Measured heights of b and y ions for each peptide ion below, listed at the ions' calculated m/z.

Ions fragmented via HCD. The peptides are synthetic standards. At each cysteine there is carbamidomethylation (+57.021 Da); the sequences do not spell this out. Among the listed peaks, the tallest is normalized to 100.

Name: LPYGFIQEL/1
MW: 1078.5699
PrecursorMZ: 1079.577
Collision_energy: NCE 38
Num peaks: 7
132.102 24 y1
211.144 56 b2
374.207 10 b3
431.229 100 b4
578.297 68 b5
691.381 11 b6
706.377 10 y6

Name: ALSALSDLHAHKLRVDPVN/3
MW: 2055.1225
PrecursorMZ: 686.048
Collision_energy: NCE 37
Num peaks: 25
133.061 56 y1
185.128 100 b2
232.129 7 y2
272.160 54 b3
329.182 52 y3
343.198 14 b4
456.282 4 b5
539.312 6 y9++
574.830 6 y10++
643.360 27 y11++
658.341 12 b7
699.378 21 y6
699.902 23 y12++
757.415 9 y13++
800.931 25 y14++
812.462 27 y7
857.473 20 y15++
864.481 5 b16++
892.992 14 y16++
936.508 35 y17++
940.557 27 y8
1077.616 45 y9
1148.653 41 y10
1285.712 17 y11
1600.855 4 y14

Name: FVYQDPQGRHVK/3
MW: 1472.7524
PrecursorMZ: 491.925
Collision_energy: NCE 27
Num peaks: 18
147.113 2 y1
246.181 1 y2
247.144 10 b2
362.714 1 y6++
383.240 1 y3
410.207 2 b3
411.241 19 y7++
468.754 5 y8++
532.783 8 y9++
538.266 1 b4
596.363 1 y5
614.315 100 y10++
653.293 1 b5
663.849 14 y11++
724.421 1 y6
821.474 7 y7
936.501 3 y8
1064.560 1 y9

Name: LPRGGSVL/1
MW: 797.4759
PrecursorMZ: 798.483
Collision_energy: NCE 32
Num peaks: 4
367.245 23 b3
588.346 26 y6
667.389 13 b7
685.399 100 y7

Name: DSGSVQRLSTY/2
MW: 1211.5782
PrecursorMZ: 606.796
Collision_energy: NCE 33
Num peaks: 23
182.081 100 y1
203.066 54 b2
260.088 11 b3
283.129 80 y2
347.120 29 b4
365.678 10 b7++
370.161 6 y3
422.220 2 b8++
433.740 3 y7++
446.188 4 b5
465.736 2 b9++
483.245 1 y4
505.767 1 y9++
574.247 1 b6
639.346 26 y5
730.348 20 b7
767.405 57 y6
843.432 13 b8
866.473 32 y7
930.464 21 b9
953.505 15 y8
1010.527 26 y9
1031.512 8 b10

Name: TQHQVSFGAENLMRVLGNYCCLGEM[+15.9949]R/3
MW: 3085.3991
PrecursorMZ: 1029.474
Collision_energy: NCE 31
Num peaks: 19
175.119 17 y1
230.114 21 b2
322.154 12 y2
367.172 100 b3
495.231 84 b4
508.218 4 y4
594.299 44 b5
681.331 10 b6
800.388 3 b14++
828.400 5 b7
849.923 4 b15++
1001.460 4 y16++
1130.010 9 y19++
1203.545 12 y20++
1247.061 32 y21++
1275.491 5 y10
1296.595 28 y22++
1360.624 23 y23++
1388.576 5 y11

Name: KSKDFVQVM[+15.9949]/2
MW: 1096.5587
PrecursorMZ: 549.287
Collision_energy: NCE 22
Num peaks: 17
166.053 100 y1
216.134 3 b2
265.122 45 y2
344.229 5 b3
353.200 1 b6++
393.180 16 y3
417.229 7 b7++
459.256 10 b4
466.764 34 b8++
492.249 6 y4
606.325 9 b5
639.317 7 y5
705.393 29 b6
833.452 45 b7
882.439 3 y7
932.520 81 b8
969.471 15 y8

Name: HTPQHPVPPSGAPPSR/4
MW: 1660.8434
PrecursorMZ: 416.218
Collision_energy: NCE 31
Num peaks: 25
175.119 14 y1
180.106 3 y3++
228.632 62 y4++
239.114 17 b2
262.151 4 y2
301.146 7 b5++
336.177 1 y7++
349.672 3 b6++
359.204 83 y3
399.206 45 b7++
400.216 4 y12+++
433.230 1 y9++
447.733 13 b8++
456.257 100 y4
464.225 5 b4
527.294 3 y5
568.286 5 b11++
584.315 8 y6
601.284 14 b5
603.804 1 b12++
671.347 3 y7
698.337 2 b6
768.400 1 y8
797.405 41 b7
894.458 1 b8

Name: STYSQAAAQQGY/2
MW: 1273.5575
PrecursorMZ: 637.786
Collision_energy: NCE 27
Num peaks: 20
182.081 83 y1
189.087 20 b2
239.103 100 y2
352.150 12 b3
367.161 93 y3
439.182 26 b4
495.220 42 y4
566.257 55 y5
567.241 25 b5
637.294 83 y6
638.278 56 b6
708.331 34 y7
709.315 45 b7
780.352 28 b8
836.390 11 y8
908.411 19 b9
923.422 13 y9
1036.469 20 b10
1086.485 4 y10
1093.491 16 b11

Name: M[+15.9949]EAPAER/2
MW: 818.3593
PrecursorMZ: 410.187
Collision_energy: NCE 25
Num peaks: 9
175.119 14 y1
236.629 17 y4++
272.148 2 y5++
277.085 34 b2
348.122 35 b3
375.199 2 y3
472.251 100 y4
543.289 65 y5
672.331 15 y6

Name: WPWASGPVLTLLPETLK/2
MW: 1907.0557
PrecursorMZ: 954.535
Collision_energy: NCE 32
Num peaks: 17
147.113 18 y1
260.197 19 y2
284.139 40 b2
361.245 17 y3
470.219 26 b3
541.256 5 b4
587.340 100 y5
700.424 19 y6
861.495 5 y16++
881.430 5 b8
914.556 20 y8
1027.640 12 y9
1223.761 15 y11
1280.782 20 y12
1367.814 27 y13
1438.852 20 y14
1624.931 11 y15

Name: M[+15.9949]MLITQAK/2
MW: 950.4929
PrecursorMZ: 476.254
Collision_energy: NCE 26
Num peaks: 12
147.113 6 y1
218.150 8 y2
279.083 44 b2
337.216 1 y6++
346.208 5 y3
392.167 45 b3
447.256 46 y4
505.251 6 b4
560.340 81 y5
673.424 100 y6
734.358 1 b6
804.465 18 y7